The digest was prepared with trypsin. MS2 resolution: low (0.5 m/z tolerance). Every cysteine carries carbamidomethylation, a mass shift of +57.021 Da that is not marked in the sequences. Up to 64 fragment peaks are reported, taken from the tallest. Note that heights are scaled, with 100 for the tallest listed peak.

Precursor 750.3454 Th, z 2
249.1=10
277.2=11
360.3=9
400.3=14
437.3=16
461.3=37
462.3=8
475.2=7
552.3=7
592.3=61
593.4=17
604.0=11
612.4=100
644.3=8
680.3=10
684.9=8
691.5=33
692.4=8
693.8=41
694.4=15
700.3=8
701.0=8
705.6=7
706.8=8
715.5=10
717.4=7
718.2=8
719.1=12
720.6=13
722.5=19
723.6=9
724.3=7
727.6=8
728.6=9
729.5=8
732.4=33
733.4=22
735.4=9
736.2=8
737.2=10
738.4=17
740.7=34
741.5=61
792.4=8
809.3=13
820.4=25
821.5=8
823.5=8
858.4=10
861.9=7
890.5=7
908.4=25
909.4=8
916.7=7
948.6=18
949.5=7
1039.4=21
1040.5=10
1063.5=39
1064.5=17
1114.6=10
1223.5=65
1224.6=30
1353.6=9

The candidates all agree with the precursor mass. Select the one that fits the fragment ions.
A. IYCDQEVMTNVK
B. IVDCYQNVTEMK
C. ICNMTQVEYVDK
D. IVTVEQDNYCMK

A, peptide IYCDQEVMTNVK. The b and y ions that match come to 19 for A, 3 for B, 2 for C and 5 for D.

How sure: 0.99
Ions assigned: 612.4 [y10 2+], 1223.5 [y10], 592.3 [y5], 741.5 [prec-H2O 2+], 693.8 [y11 2+], 1063.5 [y9], 461.3 [y4], 691.5 [y6], 1224.6 [y10 M+1], 820.4 [y7], 908.4 [b7], 1039.4 [b8], 948.6 [y8], 1064.5 [y9 M+1], 593.4 [y5 M+1], 437.3 [b3], 809.3 [b6], 277.2 [b2], 680.3 [b5], 249.1 [a2], 1040.5 [b8 M+1], 1353.6 [b11], 360.3 [y3], 692.4 [y6 M+1], 462.3 [y4 M+1], 909.4 [b7 M+1], 684.9 [y11-H2O 2+], 821.5 [y7 M+1], 552.3 [b4], 949.5 [y8 M+1], 890.5 [b7-H2O]